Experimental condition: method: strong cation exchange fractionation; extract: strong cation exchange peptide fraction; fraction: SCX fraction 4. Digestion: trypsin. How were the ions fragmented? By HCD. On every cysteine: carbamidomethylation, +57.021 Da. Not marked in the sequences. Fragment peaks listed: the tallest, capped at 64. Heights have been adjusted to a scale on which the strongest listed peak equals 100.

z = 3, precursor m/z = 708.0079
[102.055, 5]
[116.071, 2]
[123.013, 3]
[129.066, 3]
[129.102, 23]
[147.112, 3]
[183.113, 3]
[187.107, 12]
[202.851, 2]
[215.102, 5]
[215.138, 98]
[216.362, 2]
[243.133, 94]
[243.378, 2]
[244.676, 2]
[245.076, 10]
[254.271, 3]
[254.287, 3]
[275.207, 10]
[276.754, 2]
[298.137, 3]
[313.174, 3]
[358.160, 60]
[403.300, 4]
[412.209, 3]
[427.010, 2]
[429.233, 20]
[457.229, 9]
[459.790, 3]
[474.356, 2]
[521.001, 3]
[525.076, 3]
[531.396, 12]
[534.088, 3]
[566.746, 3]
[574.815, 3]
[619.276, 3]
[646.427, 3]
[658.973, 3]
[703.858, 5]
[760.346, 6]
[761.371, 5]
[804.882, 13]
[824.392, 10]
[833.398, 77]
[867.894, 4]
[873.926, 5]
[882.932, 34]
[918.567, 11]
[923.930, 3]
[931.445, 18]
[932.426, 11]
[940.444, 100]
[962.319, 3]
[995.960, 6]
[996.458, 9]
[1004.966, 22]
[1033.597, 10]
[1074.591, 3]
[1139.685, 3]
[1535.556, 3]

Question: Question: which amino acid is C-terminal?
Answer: Lysine, K.

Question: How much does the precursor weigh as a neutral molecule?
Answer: Using (m/z − 1.00728) × 3, the mass is 2121.002 Da.

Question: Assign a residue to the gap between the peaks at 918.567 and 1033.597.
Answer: Delta = 115.030; match: aspartate (D) (residue mass 115.027).

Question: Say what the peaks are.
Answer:
102.06	E immonium
129.10	y1-H2O
147.11	y1
187.11	internal-DV-CO
215.10	internal-DV
215.14	a2
243.13	b2
245.08	internal-ED
275.21	y2
358.16	b3
403.30	y3
429.23	a4
457.23	b4
459.79	y8²⁺
531.40	y4
574.82	y10²⁺
646.43	y5
703.86	y12²⁺
761.37	y13²⁺
804.88	y14²⁺
824.39	y15-H2O²⁺
833.40	y15²⁺
873.93	y16-H2O²⁺
882.93	y16²⁺
918.57	y8
931.45	y17-H2O²⁺
940.44	y17²⁺
995.96	y18-H2O²⁺
996.46	y18-NH3²⁺
1004.97	y18²⁺
1033.60	y9

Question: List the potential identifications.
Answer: IEDVGSDEEDDSGKDKKKK
Estimated probability: 0.99
Other possibilities: none in contention

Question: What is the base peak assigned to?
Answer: You are looking at y17²⁺ at m/z 940.444, which corresponds to the last 17 residues (DVGSDEEDDSGKDKKKK), charge 2+.